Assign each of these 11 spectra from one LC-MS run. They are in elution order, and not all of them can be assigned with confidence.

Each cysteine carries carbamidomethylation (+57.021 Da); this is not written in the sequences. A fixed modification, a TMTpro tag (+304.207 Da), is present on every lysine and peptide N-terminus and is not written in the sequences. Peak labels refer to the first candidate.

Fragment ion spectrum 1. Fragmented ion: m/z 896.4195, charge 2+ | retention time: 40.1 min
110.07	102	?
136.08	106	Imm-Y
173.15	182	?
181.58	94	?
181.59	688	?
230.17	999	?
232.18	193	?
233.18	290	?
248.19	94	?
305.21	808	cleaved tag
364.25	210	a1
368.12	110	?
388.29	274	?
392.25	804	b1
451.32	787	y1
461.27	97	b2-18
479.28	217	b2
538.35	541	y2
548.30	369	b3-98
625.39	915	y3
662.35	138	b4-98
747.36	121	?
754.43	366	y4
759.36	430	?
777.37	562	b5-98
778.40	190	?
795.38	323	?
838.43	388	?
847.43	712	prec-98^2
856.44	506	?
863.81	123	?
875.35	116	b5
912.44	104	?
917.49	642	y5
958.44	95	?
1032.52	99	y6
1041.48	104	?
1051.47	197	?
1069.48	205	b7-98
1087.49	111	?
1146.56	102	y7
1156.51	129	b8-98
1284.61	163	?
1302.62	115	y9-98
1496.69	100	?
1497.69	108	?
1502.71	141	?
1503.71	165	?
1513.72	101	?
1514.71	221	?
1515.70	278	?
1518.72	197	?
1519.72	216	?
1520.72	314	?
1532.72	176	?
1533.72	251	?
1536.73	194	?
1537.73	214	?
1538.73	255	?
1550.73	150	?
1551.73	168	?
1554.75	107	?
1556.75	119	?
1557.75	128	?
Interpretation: SSS(+79.97)NDYESSK (98%)
Explained intensity: 46%
Source protein: Exportin-T (PF3D7_1315900, A0A5K1K8Q1)

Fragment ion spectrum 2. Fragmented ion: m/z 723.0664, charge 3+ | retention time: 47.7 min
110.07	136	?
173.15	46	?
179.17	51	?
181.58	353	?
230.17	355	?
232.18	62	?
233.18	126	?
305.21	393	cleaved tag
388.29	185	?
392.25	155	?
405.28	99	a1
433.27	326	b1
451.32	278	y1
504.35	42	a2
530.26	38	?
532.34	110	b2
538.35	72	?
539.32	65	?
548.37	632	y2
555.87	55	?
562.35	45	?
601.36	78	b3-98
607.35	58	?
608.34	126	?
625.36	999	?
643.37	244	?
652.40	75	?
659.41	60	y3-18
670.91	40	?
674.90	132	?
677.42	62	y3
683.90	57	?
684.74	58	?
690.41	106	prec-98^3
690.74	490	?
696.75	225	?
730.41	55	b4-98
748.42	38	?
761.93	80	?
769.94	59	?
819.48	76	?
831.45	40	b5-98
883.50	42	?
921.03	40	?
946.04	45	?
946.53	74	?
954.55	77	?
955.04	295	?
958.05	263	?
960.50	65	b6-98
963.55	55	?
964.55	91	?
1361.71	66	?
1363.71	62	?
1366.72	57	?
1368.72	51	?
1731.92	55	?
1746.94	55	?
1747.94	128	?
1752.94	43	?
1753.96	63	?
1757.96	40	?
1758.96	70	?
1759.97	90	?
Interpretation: QVS(+79.97)ETEKEPK (85%); or QVSET(+79.97)EKEPK (10%)
Explained intensity: 27%
Source protein: non-specific serine/threonine protein kinase (PF3D7_1247500, Q8I4V7)

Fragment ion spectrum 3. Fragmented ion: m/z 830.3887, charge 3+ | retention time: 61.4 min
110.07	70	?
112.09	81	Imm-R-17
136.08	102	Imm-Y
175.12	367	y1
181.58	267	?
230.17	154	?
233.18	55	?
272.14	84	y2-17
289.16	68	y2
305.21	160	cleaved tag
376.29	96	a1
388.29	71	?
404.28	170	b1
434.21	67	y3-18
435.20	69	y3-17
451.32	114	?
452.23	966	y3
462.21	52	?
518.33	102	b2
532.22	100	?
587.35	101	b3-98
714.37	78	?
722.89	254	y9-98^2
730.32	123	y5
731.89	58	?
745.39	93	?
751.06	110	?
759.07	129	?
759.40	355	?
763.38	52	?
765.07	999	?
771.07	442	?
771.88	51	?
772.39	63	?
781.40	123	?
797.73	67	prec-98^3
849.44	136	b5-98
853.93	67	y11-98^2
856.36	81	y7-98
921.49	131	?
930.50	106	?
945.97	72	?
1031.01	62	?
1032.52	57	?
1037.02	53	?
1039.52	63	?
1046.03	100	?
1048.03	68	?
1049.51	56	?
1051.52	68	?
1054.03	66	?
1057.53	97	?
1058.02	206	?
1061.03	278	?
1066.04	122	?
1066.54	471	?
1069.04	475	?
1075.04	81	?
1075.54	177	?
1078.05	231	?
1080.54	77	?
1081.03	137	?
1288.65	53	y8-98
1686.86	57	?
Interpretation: VNS(+79.97)FDRKGS(+79.97)YDYNR (99%)
Explained intensity: 32%
Source protein: Uncharacterized protein (PF3D7_0505700, Q8I445)

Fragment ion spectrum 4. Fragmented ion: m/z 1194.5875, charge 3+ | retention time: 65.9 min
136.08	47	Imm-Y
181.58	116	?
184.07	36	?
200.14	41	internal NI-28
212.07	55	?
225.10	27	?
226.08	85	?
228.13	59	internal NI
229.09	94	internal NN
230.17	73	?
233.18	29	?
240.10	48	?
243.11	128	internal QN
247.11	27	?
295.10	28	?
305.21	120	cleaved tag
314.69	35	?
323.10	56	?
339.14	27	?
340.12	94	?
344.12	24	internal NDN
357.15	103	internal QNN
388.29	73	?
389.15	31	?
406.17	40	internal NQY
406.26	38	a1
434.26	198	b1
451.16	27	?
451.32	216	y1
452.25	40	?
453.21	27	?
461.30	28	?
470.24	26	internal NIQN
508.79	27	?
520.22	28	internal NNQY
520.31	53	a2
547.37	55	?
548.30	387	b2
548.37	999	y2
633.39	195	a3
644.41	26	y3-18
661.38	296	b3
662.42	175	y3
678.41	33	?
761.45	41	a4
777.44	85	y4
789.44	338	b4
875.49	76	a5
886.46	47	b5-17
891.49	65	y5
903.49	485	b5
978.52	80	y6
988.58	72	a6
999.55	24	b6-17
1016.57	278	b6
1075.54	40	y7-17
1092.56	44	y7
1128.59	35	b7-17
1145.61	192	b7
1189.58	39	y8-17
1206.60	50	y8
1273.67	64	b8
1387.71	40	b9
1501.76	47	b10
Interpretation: ENIQNIEQNNINNQYNQNNSNDNPK (99%)
Explained intensity: 83%
Source protein: Ubiquitin carboxyl-terminal hydrolase (PF3D7_0527200, Q8I3J3)

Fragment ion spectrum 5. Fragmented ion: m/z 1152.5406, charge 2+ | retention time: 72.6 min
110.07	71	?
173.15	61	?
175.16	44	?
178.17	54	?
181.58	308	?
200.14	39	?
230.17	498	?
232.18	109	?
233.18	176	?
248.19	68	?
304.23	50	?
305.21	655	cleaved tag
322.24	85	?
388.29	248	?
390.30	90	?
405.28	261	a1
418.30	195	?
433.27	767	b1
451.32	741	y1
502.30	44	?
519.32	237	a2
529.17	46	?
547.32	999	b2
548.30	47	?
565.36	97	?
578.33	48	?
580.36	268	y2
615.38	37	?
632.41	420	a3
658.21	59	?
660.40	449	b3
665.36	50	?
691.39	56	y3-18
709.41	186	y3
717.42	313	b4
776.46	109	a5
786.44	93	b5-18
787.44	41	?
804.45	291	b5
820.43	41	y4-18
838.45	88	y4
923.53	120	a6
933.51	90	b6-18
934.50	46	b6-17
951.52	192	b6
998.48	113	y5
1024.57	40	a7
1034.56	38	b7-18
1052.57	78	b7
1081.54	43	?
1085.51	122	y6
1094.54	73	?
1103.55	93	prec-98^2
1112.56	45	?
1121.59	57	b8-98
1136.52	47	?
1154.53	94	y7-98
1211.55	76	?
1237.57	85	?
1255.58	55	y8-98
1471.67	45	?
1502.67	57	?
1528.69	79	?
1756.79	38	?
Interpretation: QNIGSFTS(+79.97)SCEEEK (98%)
Explained intensity: 69%
Source protein: Uncharacterized protein (PF3D7_1449800, Q8IKX7)

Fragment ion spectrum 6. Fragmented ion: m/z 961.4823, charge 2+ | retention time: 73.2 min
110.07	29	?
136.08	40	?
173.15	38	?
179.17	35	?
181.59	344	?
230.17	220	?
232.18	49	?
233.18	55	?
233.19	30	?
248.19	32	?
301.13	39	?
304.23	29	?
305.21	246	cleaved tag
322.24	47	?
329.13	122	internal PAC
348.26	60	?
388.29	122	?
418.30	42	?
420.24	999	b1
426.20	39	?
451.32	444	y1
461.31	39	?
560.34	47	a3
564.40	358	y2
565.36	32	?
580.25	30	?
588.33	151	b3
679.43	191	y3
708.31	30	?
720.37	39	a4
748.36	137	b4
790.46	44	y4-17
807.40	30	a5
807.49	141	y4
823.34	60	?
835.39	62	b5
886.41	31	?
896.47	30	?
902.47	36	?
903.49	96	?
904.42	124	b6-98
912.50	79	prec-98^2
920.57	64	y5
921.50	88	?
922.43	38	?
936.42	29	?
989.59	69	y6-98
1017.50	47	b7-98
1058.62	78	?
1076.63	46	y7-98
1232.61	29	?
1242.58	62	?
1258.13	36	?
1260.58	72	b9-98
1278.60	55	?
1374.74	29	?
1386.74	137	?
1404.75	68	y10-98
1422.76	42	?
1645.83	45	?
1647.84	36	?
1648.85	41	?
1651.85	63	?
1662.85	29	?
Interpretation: DPACSS(+79.97)IQDIK (99%)
Explained intensity: 59%
Source protein: Uncharacterized protein (PF3D7_0703000, Q8IC40)

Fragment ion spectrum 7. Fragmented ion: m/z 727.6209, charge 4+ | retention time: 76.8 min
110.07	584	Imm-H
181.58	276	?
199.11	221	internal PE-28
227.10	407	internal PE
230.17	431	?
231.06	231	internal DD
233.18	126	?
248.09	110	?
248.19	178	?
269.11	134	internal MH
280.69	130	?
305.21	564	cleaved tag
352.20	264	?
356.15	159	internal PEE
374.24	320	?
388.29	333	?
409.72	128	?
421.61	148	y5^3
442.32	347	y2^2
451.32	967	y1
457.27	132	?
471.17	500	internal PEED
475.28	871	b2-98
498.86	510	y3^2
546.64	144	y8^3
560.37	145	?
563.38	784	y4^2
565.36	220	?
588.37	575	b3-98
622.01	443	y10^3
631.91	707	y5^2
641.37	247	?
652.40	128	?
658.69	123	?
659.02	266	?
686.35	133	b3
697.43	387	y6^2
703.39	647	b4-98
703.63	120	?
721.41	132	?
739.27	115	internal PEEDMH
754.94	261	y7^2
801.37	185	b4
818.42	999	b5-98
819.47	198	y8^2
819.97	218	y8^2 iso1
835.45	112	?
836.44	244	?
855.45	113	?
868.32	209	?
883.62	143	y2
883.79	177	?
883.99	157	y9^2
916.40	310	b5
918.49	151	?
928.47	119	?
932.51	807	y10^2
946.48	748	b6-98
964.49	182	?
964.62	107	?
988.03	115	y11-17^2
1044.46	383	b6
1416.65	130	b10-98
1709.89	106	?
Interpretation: S(+79.97)TLDDQPEEDMHEIKK (95%); or ST(+79.97)LDDQPEEDMHEIKK (5%)
Explained intensity: 73%

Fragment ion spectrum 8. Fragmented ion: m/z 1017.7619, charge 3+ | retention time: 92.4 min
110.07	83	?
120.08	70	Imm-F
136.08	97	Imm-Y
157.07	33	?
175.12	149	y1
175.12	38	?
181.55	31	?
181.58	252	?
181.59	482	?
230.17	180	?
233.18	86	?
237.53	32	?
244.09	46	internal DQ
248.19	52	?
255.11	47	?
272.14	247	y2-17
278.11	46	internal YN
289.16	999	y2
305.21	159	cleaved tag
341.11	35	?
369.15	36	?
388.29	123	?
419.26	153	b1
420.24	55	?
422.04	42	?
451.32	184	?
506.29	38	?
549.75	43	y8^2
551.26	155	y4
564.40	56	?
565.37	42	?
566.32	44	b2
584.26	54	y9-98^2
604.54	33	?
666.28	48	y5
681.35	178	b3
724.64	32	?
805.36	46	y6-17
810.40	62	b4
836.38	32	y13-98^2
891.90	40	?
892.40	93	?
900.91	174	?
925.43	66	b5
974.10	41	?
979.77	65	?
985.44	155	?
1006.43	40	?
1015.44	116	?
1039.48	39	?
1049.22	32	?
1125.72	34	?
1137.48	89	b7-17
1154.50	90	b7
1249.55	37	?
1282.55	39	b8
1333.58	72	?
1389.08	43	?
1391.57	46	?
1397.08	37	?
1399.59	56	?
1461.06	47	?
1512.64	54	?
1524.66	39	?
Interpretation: NFDEDNDQQYNVS(+79.97)FERDFDNR (98%)
Explained intensity: 47%
Source protein: GYF domain-containing protein (PF3D7_0604500, C6KSP3)

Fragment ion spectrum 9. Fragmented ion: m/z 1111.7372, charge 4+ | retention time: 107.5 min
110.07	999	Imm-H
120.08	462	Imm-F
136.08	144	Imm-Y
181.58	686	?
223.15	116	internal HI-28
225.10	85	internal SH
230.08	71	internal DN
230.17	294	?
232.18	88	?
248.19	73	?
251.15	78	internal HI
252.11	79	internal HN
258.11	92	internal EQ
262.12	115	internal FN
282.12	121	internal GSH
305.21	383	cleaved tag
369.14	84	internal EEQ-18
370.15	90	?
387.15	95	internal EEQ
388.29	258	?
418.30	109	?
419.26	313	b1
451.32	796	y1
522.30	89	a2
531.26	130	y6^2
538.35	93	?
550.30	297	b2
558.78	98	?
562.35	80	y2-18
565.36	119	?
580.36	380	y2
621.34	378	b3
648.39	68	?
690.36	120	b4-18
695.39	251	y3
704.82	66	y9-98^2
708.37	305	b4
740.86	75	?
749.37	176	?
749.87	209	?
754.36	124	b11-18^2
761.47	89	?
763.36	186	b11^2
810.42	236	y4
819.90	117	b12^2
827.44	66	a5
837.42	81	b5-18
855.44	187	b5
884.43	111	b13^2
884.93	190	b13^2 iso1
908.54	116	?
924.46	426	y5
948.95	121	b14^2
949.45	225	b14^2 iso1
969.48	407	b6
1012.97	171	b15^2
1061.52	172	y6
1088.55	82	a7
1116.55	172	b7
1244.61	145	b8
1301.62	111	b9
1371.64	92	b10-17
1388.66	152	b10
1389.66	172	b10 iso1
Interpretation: NMASFNFQGSHIEEQILDDNNDNDS(+79.97)YHNDDEK (95%)
Explained intensity: 79%
Source protein: Zinc finger protein, putative (PF3D7_1458600, Q8IKP5)

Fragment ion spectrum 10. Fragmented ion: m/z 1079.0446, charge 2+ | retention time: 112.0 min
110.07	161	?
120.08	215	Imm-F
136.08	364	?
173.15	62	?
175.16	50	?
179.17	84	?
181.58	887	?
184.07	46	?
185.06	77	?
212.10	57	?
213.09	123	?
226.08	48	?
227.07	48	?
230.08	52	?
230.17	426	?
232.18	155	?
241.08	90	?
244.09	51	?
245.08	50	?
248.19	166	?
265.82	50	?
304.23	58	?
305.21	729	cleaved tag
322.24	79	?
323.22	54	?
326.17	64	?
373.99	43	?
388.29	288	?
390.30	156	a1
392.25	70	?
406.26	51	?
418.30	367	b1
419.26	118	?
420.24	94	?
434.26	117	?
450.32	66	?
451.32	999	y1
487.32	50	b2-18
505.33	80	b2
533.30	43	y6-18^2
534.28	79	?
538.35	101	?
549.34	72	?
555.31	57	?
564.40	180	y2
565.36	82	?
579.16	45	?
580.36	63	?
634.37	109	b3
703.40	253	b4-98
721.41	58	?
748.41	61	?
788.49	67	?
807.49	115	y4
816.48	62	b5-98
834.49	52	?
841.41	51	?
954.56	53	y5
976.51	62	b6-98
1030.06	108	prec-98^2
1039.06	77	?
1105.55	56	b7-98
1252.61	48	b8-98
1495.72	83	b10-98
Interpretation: LSES(+79.97)ICEFNELK (99%)
Explained intensity: 43%
Source protein: BTB/POZ domain-containing protein, putative (PF3D7_1238700, A0A144A4I8)

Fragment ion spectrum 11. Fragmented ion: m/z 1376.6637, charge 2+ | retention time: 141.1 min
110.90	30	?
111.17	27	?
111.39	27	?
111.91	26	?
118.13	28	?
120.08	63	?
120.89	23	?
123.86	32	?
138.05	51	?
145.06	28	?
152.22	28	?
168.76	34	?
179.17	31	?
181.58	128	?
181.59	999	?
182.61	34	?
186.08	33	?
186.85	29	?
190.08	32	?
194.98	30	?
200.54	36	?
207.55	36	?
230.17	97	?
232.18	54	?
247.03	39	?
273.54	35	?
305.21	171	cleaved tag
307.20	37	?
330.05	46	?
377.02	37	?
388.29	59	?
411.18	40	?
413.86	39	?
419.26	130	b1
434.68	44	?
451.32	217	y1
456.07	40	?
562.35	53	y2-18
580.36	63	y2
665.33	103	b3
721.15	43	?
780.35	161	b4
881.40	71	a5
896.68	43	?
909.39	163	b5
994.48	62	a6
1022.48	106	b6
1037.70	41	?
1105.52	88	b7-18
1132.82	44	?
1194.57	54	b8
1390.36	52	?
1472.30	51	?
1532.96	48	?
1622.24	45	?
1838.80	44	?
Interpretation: NMDDELTAINS(+79.97)DLNELEK (80%); or NMDDELT(+79.97)AINSDLNELEK (5%)
Source protein: Uncharacterized protein (PF3D7_1023000, Q8IJH5)

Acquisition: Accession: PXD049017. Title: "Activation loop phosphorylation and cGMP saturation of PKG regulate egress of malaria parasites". Origin (species): Plasmodium falciparum 3D7. Experimental condition: strain: 3D7; material: schizonts; treatment: compound 2 for 2 h then washout for 15 min; extract: phosphopeptides (SMOAC TiO2 and Fe-NTA), high pH reversed-phase fraction; tmt mix: PKG-GFP control, pkg T695A and pkg T695E lines (rapamycin treated), 3 biological x 2 technical replicates; fraction: 4. Digestion: trypsin. The peptide ions were fragmented by HCD; the mass spectrometer was Orbitrap Eclipse.